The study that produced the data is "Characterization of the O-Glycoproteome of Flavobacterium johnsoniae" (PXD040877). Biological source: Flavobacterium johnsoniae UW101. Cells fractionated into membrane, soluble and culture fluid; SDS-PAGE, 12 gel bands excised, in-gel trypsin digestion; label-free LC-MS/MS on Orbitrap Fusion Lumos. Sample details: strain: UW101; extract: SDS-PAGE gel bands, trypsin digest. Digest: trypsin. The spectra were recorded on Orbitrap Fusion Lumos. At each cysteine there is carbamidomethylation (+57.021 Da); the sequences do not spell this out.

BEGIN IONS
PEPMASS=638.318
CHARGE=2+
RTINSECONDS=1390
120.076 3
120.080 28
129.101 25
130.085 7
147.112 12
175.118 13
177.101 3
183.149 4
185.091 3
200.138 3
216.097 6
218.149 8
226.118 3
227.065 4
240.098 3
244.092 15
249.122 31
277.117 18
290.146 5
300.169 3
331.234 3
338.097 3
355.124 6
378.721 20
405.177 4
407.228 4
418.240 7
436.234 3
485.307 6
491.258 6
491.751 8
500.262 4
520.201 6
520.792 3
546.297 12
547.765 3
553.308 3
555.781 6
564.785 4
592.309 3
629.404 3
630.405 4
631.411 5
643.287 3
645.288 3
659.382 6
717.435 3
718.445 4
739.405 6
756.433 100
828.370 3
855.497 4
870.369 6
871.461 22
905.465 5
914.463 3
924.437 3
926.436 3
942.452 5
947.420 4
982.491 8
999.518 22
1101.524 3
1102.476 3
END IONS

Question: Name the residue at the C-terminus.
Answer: That is arginine (R).

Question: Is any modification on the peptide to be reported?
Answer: None.

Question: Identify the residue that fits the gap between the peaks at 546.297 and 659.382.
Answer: The separation is 113.085, consistent with leucine or isoleucine (L/I) at residue mass 113.084.

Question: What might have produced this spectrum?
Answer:
1. FEQDPIQKDR | 99%

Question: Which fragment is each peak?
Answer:
- 120.080: F immonium
- 175.118: y1
- 216.097: int. QD-CO
- 244.092: int. QD
- 249.122: a2
- 277.117: b2
- 290.146: y2
- 378.721: y6 2+
- 405.177: b3
- 418.240: y3
- 436.234: y7 2+
- 491.258: y8-H2O 2+
- 491.751: y8-NH3 2+
- 500.262: y8 2+
- 520.201: b4
- 546.297: y4
- 555.781: y9-H2O 2+
- 564.785: y9 2+
- 659.382: y5
- 739.405: y6-NH3
- 756.433: y6
- 871.461: y7
- 982.491: y8-NH3
- 999.518: y8
- 1101.524: b9

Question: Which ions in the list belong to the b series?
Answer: b2, b3, b4 and b9.

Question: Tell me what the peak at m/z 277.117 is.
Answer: The signal at m/z 277.117 is annotated b2: the first 2 residues (FE), charge 1+.

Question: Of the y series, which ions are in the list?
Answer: y1, y2, y3, y4, y5, y6, y7, y8 and y9.